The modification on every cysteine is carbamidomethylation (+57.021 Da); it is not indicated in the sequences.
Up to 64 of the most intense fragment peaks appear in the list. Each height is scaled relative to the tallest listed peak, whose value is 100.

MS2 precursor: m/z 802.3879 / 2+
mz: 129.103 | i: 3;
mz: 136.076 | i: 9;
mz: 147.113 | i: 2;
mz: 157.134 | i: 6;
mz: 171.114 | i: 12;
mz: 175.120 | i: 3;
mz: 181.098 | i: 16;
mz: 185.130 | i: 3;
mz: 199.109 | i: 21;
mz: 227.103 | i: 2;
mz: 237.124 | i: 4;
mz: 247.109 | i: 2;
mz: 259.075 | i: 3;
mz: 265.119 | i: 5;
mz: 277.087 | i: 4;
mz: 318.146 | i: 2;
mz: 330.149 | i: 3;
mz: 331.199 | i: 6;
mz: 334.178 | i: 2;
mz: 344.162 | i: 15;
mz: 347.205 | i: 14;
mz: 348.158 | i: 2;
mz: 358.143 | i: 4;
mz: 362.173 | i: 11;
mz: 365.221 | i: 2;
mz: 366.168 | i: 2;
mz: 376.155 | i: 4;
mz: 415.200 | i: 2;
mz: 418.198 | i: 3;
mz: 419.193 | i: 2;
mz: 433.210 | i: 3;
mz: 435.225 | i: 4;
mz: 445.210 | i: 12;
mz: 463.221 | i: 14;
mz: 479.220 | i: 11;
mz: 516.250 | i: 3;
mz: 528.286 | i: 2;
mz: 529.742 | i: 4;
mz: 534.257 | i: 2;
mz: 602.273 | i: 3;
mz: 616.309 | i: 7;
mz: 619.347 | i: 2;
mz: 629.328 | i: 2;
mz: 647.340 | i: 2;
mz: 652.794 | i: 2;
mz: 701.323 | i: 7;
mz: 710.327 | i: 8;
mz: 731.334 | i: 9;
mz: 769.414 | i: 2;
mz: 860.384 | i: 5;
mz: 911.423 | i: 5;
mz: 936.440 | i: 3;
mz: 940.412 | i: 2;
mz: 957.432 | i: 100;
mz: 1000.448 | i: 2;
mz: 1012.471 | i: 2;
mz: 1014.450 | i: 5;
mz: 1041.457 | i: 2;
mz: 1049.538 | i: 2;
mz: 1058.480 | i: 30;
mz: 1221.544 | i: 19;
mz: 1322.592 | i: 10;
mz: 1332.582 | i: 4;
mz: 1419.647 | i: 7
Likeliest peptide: ALPTYTPES[Formyl]PGDATR, very likely, 90%
Mods: formylation on S9
Calculated monoisotopic mass: 1602.7526 Da
Share of listed intensity explained: 83%
Cleavages seen: 10 of 14
Measured neutral mass: 1602.761 Da
Order not shown by the fragments: A1-L2, P10-D12, A13-T14
Ions assigned:
mz: 129.103 | i: 3 | label: ?;
mz: 136.076 | i: 9 | label: imm Y;
mz: 147.113 | i: 2 | label: ?;
mz: 157.134 | i: 6 | label: a2;
mz: 171.114 | i: 12 | label: internal PT-CO;
mz: 175.120 | i: 3 | label: y1;
mz: 181.098 | i: 16 | label: internal PT-H2O;
mz: 185.130 | i: 3 | label: b2;
mz: 199.109 | i: 21 | label: internal PT;
mz: 227.103 | i: 2 | label: internal PE;
mz: 237.124 | i: 4 | label: internal TY-CO;
mz: 247.109 | i: 2 | label: internal TY-H2O;
mz: 259.075 | i: 3 | label: ?;
mz: 265.119 | i: 5 | label: internal TY;
mz: 277.087 | i: 4 | label: ?;
mz: 318.146 | i: 2 | label: ?;
mz: 330.149 | i: 3 | label: ?;
mz: 331.199 | i: 6 | label: ?;
mz: 334.178 | i: 2 | label: ?;
mz: 344.162 | i: 15 | label: internal PTY-H2O;
mz: 347.205 | i: 14 | label: y3;
mz: 348.158 | i: 2 | label: ?;
mz: 358.143 | i: 4 | label: ?;
mz: 362.173 | i: 11 | label: internal PTY;
mz: 365.221 | i: 2 | label: b4-H2O;
mz: 366.168 | i: 2 | label: y7(2+);
mz: 376.155 | i: 4 | label: ?;
mz: 415.200 | i: 2 | label: ?;
mz: 418.198 | i: 3 | label: ?;
mz: 419.193 | i: 2 | label: ?;
mz: 433.210 | i: 3 | label: ?;
mz: 435.225 | i: 4 | label: ?;
mz: 445.210 | i: 12 | label: y4-NH3;
mz: 463.221 | i: 14 | label: internal PTYT;
mz: 479.220 | i: 11 | label: y9(2+);
mz: 516.250 | i: 3 | label: ?;
mz: 528.286 | i: 2 | label: b5-H2O;
mz: 529.742 | i: 4 | label: y10(2+);
mz: 534.257 | i: 2 | label: ?;
mz: 602.273 | i: 3 | label: y11-H2O(2+);
mz: 616.309 | i: 7 | label: y6;
mz: 619.347 | i: 2 | label: a6;
mz: 629.328 | i: 2 | label: b6-H2O;
mz: 647.340 | i: 2 | label: b6;
mz: 652.794 | i: 2 | label: y12-H2O(2+);
mz: 701.323 | i: 7 | label: y13-H2O(2+);
mz: 710.327 | i: 8 | label: y13(2+);
mz: 731.334 | i: 9 | label: y7;
mz: 769.414 | i: 2 | label: ?;
mz: 860.384 | i: 5 | label: y8;
mz: 911.423 | i: 5 | label: ?;
mz: 936.440 | i: 3 | label: ?;
mz: 940.412 | i: 2 | label: y9-NH3;
mz: 957.432 | i: 100 | label: y9;
mz: 1000.448 | i: 2 | label: ?;
mz: 1012.471 | i: 2 | label: ?;
mz: 1014.450 | i: 5 | label: ?;
mz: 1041.457 | i: 2 | label: y10-NH3;
mz: 1049.538 | i: 2 | label: ?;
mz: 1058.480 | i: 30 | label: y10;
mz: 1221.544 | i: 19 | label: y11;
mz: 1322.592 | i: 10 | label: y12;
mz: 1332.582 | i: 4 | label: ?;
mz: 1419.647 | i: 7 | label: y13

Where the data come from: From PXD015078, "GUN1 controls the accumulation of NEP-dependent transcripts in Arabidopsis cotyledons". Sample: Arabidopsis thaliana. Recorded for this sample: strain: Col-0; genotype: wild type; material: seedlings (cotyledons); treatment: none (no lincomycin); time: 6 days after sowing; extract: soluble protein fraction. The protease here was trypsin. Instrument of acquisition: Q Exactive.